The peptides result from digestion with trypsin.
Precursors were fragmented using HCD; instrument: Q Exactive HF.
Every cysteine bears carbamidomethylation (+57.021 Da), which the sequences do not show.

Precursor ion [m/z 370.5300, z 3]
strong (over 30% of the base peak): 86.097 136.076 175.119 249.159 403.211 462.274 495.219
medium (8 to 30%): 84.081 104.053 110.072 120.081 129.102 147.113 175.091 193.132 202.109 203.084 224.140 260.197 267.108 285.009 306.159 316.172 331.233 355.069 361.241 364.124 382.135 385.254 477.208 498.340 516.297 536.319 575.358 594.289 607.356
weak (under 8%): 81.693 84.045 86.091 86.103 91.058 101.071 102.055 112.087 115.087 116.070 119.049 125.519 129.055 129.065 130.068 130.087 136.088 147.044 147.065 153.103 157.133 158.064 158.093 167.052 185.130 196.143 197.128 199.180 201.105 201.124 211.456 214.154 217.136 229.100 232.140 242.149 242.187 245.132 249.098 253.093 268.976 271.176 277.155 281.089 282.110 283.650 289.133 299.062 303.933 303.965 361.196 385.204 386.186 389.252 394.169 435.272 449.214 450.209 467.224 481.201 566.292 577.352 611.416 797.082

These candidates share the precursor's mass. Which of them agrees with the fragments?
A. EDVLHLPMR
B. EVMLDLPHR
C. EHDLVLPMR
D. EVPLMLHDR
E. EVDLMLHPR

Option C, EHDLVLPMR. Matched b and y ions by option: 6 for A, 1 for B, 9 for C, 1 for D and 1 for E.

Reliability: confident, 99%
Explained peaks:
84.045,E-H2O immonium
86.097,L/I immonium
102.055,a1
104.053,M immonium
110.072,H immonium
112.087,R-NH3 immonium
158.093,y1-NH3
175.119,y1
201.105,int. PM-CO
202.109,y3++
229.100,int. PM
249.098,b2-H2O
253.093,int. HD
267.108,b2
289.133,y2-NH3
306.159,y2
364.124,b3-H2O
382.135,b3
385.204,y3-H2O
386.186,y3-NH3
403.211,y3
467.224,a4
477.208,b4-H2O
495.219,b4
516.297,y4
566.292,a5
594.289,b5